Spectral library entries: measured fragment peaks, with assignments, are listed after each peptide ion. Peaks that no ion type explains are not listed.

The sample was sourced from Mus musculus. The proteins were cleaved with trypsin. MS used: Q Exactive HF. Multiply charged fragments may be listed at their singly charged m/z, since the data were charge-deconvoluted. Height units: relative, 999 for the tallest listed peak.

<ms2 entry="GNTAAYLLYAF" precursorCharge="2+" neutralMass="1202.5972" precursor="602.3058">
<mz>155.05 166.09 172.07 198.09 199.18 207.11 216.10 219.11 227.18 235.11 237.12 249.16 255.11 273.12 277.16 306.15 326.15 327.13 344.16 348.19 390.24 397.18 398.17 400.19 415.19 419.23 461.28 560.25 561.23 578.26 673.33 674.32 691.34 786.41 787.41 804.43</mz>
<intensity>39 999 95 35 46 328 40 28 150 444 460 172 205 112 238 115 130 69 19 263 207 79 94 127 33 83 90 70 129 35 131 245 29 175 257 34</intensity>
<label>"b2-NH3" "y1" "b2" "int. NT-H2O" "int. LL-CO" "int. AY-CO" "int. NT" "y2-H2O" "int. LL" "int. AY" "y2" "int. YL-CO" "b3-H2O" "b3" "int. YL" "int. AAY" "b4-H2O" "b4-NH3" "b4" "int. AYL" "int. YLL" "b5-H2O" "b5-NH3" "y3" "b5" "int. AAYL" "int. AYLL" "b6-H2O" "b6-NH3" "b6" "b7-H2O" "b7-NH3" "b7" "b8-H2O" "b8-NH3" "b8"</label>
</ms2>
Estimated confidence: firm

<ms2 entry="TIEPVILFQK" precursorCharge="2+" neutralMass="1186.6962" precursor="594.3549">
<mz>147.11 185.16 187.14 197.13 199.18 213.16 215.14 227.18 243.13 257.16 275.17 276.13 310.21 344.18 422.24 423.30 535.32 648.41 747.48 844.53 955.56 973.57</mz>
<intensity>68 118 999 107 23 93 400 16 29 18 29 20 81 50 170 39 234 131 39 575 52 330</intensity>
<label>"y1" "int. VI-CO" "a2" "b2-H2O" "int. IL-CO" "int. VI" "b2" "int. IL" "int. IE" "y2-H2O" "y2" "int. FQ" "int. PVI" "b3" "y3" "int. PVIL" "y4" "y5" "y6" "y7" "y8-H2O" "y8"</label>
</ms2>
Estimated confidence: firm

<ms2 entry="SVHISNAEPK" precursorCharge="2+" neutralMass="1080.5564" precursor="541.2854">
<mz>147.11 159.11 187.11 226.16 244.17 306.16 324.17 645.32 758.40 838.41 895.46</mz>
<intensity>318 238 72 378 885 93 395 240 414 63 999</intensity>
<label>"y1" "a2" "b2" "y2-H2O" "y2" "b3-H2O" "b3" "y6" "y7" "b8" "y8"</label>
</ms2>
Estimated confidence: firm